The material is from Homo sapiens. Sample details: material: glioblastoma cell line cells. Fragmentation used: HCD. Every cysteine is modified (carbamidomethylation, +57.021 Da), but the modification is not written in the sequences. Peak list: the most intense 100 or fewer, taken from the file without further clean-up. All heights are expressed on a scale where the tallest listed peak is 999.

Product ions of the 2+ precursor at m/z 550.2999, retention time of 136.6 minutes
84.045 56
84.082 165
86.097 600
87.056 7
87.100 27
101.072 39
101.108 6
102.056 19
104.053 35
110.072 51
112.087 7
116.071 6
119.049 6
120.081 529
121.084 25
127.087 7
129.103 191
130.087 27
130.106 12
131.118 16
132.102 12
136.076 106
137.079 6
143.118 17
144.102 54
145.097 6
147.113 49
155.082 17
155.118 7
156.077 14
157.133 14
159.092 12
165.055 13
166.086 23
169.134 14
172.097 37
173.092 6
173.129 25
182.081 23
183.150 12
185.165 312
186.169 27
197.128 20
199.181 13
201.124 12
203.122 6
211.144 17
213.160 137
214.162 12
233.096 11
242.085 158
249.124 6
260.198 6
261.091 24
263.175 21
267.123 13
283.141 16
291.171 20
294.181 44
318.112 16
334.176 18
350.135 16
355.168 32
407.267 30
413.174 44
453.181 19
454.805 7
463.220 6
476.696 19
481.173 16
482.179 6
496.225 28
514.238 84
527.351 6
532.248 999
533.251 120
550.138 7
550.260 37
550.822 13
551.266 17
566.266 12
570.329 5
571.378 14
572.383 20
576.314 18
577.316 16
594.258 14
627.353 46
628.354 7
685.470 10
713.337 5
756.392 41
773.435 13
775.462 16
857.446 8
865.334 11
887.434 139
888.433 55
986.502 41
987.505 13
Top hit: IVMEGYLFK, probability 0.99
PTMs: none | Elemental formula: C53H82N10O13S | Matched intensity: 55% | Cleavages seen: 8 of 8 | Taxon: Homo sapiens | Neutral mass: 1098.585 Da
Matched peaks: 84.045: Imm-E-H2O, 84.082: Imm-K-NH3, 86.097: Imm-L/I, 87.100: Imm-L/I+i, 101.108: Imm-K, 102.056: Imm-E, 104.053: Imm-M, 120.081: Imm-F, 121.084: Imm-F+i, 129.103: y1-H2O, 130.087: y1-NH3, 130.106: y1-H2O+i, 136.076: Imm-Y, 137.079: Imm-Y+i, 147.113: y1, 185.165: a2, 186.169: a2+i, 213.160: b2, 214.162: b2+i, 233.096: internal-ME-CO, 261.091: internal-ME, 294.181: y2, 318.112: internal-MEG, 334.176: internal-GYL, 350.135: internal-EGY, 407.267: y3, 463.220: internal-EGYL, 481.173: internal-MEGY, 482.179: internal-MEGY+i, 570.329: y4, 627.353: y5, 628.354: y5+i, 756.392: y6, 887.434: y7, 888.433: y7+i, 986.502: y8, 987.505: y8+i